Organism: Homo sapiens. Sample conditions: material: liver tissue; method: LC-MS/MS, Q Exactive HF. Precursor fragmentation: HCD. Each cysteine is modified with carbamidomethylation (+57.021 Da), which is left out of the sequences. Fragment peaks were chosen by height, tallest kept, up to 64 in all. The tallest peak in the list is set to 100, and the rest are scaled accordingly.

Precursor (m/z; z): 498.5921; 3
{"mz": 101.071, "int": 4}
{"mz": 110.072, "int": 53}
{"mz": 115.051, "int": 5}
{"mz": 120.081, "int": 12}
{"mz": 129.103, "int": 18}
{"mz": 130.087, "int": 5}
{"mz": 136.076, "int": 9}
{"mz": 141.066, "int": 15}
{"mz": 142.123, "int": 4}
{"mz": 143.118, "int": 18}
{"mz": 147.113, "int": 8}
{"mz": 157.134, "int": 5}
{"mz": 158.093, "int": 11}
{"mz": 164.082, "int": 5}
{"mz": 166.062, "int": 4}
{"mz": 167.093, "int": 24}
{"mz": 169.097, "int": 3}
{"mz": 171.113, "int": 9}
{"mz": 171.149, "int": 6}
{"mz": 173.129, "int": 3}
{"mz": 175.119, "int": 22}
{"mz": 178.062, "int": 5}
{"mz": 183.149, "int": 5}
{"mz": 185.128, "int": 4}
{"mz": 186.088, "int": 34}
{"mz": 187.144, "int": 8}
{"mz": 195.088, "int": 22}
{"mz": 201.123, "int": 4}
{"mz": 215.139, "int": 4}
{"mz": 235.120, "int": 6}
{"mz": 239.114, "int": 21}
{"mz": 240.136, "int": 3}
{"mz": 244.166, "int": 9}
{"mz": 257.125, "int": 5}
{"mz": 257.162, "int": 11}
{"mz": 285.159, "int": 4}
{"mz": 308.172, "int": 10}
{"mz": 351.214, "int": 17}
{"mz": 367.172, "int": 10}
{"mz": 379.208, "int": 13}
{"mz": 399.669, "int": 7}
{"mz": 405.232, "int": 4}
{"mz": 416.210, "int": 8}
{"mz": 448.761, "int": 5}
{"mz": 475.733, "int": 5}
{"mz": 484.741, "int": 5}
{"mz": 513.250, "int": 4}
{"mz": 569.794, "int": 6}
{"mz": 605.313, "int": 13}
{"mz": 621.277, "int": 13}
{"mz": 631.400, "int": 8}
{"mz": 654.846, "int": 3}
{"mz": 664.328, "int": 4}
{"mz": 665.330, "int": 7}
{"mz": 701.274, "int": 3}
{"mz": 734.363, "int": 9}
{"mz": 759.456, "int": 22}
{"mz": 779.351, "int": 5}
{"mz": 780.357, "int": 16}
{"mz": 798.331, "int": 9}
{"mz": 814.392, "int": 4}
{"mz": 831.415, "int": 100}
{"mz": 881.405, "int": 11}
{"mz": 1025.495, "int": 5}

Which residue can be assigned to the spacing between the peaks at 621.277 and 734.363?
Observed difference: 113.086. Matching residue: leucine or isoleucine (L/I). Residue mass: 113.084.

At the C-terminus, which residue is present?
Arginine (R)

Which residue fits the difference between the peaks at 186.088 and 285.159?
For a gap of 99.071, the match is valine (V), with residue mass 99.068.

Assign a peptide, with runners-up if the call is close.
GGAVALGHPLGCTGAR (99%)

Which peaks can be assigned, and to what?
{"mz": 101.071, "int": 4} [?]
{"mz": 110.072, "int": 53} [immonium H]
{"mz": 115.051, "int": 5} [b2]
{"mz": 120.081, "int": 12} [?]
{"mz": 129.103, "int": 18} [?]
{"mz": 130.087, "int": 5} [?]
{"mz": 136.076, "int": 9} [?]
{"mz": 141.066, "int": 15} [?]
{"mz": 142.123, "int": 4} [?]
{"mz": 143.118, "int": 18} [internal AV-CO]
{"mz": 147.113, "int": 8} [?]
{"mz": 157.134, "int": 5} [internal AL-CO]
{"mz": 158.093, "int": 11} [a3]
{"mz": 164.082, "int": 5} [?]
{"mz": 166.062, "int": 4} [?]
{"mz": 167.093, "int": 24} [internal GH-CO]
{"mz": 169.097, "int": 3} [?]
{"mz": 171.113, "int": 9} [internal AV]
{"mz": 171.149, "int": 6} [?]
{"mz": 173.129, "int": 3} [?]
{"mz": 175.119, "int": 22} [y1]
{"mz": 178.062, "int": 5} [?]
{"mz": 183.149, "int": 5} [?]
{"mz": 185.128, "int": 4} [internal AL]
{"mz": 186.088, "int": 34} [b3]
{"mz": 187.144, "int": 8} [?]
{"mz": 195.088, "int": 22} [internal GH]
{"mz": 201.123, "int": 4} [?]
{"mz": 215.139, "int": 4} [?]
{"mz": 235.120, "int": 6} [internal HP]
{"mz": 239.114, "int": 21} [?]
{"mz": 240.136, "int": 3} [?]
{"mz": 244.166, "int": 9} [?]
{"mz": 257.125, "int": 5} [?]
{"mz": 257.162, "int": 11} [a4]
{"mz": 285.159, "int": 4} [b4]
{"mz": 308.172, "int": 10} [internal LGH]
{"mz": 351.214, "int": 17} [?]
{"mz": 367.172, "int": 10} [?]
{"mz": 379.208, "int": 13} [internal ALGH]
{"mz": 399.669, "int": 7} [?]
{"mz": 405.232, "int": 4} [?]
{"mz": 416.210, "int": 8} [y8²⁺]
{"mz": 448.761, "int": 5} [?]
{"mz": 475.733, "int": 5} [y9-H2O²⁺]
{"mz": 484.741, "int": 5} [y9²⁺]
{"mz": 513.250, "int": 4} [y10²⁺]
{"mz": 569.794, "int": 6} [y11²⁺]
{"mz": 605.313, "int": 13} [y12²⁺]
{"mz": 621.277, "int": 13} [y6]
{"mz": 631.400, "int": 8} [?]
{"mz": 654.846, "int": 3} [y13²⁺]
{"mz": 664.328, "int": 4} [?]
{"mz": 665.330, "int": 7} [?]
{"mz": 701.274, "int": 3} [?]
{"mz": 734.363, "int": 9} [y7]
{"mz": 759.456, "int": 22} [?]
{"mz": 779.351, "int": 5} [?]
{"mz": 780.357, "int": 16} [?]
{"mz": 798.331, "int": 9} [?]
{"mz": 814.392, "int": 4} [y8-NH3]
{"mz": 831.415, "int": 100} [y8]
{"mz": 881.405, "int": 11} [?]
{"mz": 1025.495, "int": 5} [y10]

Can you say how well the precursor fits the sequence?
The expected m/z is 498.5929, making the error -1.6 ppm.

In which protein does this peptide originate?
3-ketoacyl-CoA thiolase, peroxisomal (ACAA1, P09110), residues 370 to 385.

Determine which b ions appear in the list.
b2, b3 and b4.

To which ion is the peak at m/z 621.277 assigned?
The peak at m/z 621.277 comes from y6, that is, the last 6 residues (GCTGAR), charge 1+.